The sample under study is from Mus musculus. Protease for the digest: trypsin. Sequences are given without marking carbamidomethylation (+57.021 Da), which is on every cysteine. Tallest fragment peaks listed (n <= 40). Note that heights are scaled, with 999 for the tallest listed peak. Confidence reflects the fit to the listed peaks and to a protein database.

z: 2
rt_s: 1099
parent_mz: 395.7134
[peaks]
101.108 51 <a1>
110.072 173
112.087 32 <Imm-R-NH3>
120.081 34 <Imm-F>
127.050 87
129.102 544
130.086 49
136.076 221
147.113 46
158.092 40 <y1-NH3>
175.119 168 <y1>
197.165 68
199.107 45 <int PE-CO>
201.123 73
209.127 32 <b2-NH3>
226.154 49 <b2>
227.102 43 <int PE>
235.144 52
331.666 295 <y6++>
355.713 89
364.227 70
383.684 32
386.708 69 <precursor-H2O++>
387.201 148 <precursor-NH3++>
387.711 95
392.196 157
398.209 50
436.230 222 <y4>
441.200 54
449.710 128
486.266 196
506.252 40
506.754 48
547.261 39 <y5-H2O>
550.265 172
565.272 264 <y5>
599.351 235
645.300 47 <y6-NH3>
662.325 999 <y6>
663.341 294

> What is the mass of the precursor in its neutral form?
Applying (m/z − 1.00728) × 2 yields 789.412 Da.

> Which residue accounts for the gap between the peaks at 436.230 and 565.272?
The two peaks differ by 129.042; this matches glutamate (E), residue mass 129.043.

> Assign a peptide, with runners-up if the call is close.
KPEGGFR
Reliability: very strong

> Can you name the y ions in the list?
y1, y4, y5 and y6.

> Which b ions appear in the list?
b2.

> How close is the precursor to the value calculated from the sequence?
We calculate m/z 395.7139, so the error is -1.4 ppm.

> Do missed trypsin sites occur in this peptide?
None were missed.